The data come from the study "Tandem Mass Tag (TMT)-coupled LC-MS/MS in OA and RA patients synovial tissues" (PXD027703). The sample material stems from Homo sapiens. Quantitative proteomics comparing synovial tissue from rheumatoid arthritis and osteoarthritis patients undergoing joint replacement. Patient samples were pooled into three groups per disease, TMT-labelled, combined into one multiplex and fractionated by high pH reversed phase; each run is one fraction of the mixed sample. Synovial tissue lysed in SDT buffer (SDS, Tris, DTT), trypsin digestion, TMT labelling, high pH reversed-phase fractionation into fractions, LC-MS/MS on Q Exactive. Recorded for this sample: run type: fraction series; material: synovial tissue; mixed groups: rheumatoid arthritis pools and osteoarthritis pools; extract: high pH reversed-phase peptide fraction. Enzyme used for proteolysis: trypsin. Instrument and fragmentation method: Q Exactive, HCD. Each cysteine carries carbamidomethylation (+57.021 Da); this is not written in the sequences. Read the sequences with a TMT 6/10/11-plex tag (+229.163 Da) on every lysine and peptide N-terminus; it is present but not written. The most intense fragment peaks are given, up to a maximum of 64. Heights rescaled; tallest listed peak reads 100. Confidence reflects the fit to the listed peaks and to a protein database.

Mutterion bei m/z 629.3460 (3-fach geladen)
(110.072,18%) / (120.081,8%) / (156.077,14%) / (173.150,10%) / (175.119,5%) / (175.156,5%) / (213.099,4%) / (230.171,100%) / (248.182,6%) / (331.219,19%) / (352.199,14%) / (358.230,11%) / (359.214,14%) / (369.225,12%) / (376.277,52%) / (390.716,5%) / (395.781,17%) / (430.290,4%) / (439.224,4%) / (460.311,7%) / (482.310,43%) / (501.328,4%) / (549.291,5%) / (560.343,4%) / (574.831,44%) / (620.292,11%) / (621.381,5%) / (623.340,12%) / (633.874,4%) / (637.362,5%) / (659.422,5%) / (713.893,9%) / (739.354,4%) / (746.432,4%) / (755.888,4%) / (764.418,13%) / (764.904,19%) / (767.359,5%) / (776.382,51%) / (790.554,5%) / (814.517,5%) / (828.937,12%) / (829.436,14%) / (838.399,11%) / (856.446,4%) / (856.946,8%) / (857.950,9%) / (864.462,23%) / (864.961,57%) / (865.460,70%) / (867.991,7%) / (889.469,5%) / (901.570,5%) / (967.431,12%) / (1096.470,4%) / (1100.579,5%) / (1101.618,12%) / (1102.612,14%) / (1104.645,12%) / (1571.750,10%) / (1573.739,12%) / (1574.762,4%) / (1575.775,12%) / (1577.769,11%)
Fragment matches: 120.081 immonium F; 230.171 tag ion; 331.219 a1; 359.214 b1; 376.277 y1; 395.781 y3^2; 560.343 y6^2; 620.292 b3; 623.340 p-H2O^3; 633.874 y7^2; 713.893 y8^2; 755.888 b9^2; 764.418 y9^2; 767.359 b4; 790.554 y3; 838.399 b5; 967.431 b6; 1096.470 b7
Peptide call: ETCFAEEGKK, 90%
Modifications: only the fixed ones
Elemental formula: C74[13C]12H139N16[15N]3O25S
Calculated mass: 1885.0224 Da
Intensity explained: 33%
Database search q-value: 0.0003
Precursor neutral mass: 1885.016 Da
Order not fixed by the main ion series: G8-K9